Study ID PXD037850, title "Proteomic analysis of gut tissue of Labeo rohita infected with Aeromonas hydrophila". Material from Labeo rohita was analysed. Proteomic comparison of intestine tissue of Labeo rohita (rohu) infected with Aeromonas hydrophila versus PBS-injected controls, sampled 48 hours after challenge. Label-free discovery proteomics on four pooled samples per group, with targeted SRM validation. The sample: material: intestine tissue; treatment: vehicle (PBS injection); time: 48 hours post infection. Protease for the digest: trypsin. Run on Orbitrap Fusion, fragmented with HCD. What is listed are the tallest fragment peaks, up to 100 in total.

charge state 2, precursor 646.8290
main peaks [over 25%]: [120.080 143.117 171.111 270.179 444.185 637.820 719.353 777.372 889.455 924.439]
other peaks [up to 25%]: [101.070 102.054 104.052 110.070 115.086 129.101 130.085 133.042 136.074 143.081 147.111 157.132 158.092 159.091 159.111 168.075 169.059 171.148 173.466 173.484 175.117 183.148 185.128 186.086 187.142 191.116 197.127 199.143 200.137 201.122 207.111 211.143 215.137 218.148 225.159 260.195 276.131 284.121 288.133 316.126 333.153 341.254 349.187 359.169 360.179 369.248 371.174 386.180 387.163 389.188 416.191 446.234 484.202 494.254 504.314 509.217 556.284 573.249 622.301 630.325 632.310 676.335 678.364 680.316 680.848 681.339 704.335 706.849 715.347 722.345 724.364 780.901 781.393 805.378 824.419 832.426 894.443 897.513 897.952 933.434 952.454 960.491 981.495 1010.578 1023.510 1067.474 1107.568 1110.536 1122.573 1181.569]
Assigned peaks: a1 (101.070), imm. M (104.052), imm. F (120.080), y1-H2O (129.101), y1-NH3 (130.085), imm. C(cam) (133.042), internal-GL-CO (143.117), y1 (147.111), a2 (158.092), b2-H2O (168.075), b2-NH3 (169.059), internal-GL (171.111), internal-LP-CO (183.148), b2 (186.086), y2-H2O (200.137), y2-NH3 (201.122), internal-LP (211.143), y2 (218.148), internal-GFA (276.131), b3-NH3 (316.126), b3 (333.153), y3 (349.187), y6++ (360.179), internal-PIC(cam) (371.174), b4-H2O (386.180), b4-NH3 (387.163), b5-NH3 (444.185), y4 (509.217), b6-H2O (556.284), internal-PIC(cam)MA (573.249), y5 (622.301), precursor-H2O++ (637.820), y6 (719.353), y8 (889.455), y9 (960.491), y10 (1107.568)
Assignment: QGFAGLPIC(cam)MAK
Certainty: almost certain, 99%
Other contenders: none
Molecular formula: C57H93N15O15S2 | Precursor mass error: +1.4 ppm | Backbone bonds with an ion: 9 of 11 | Source protein: Glycoprotein hormones alpha chain (ROHU_006171, A0A498MS17) | Measured neutral mass: 1291.643 Da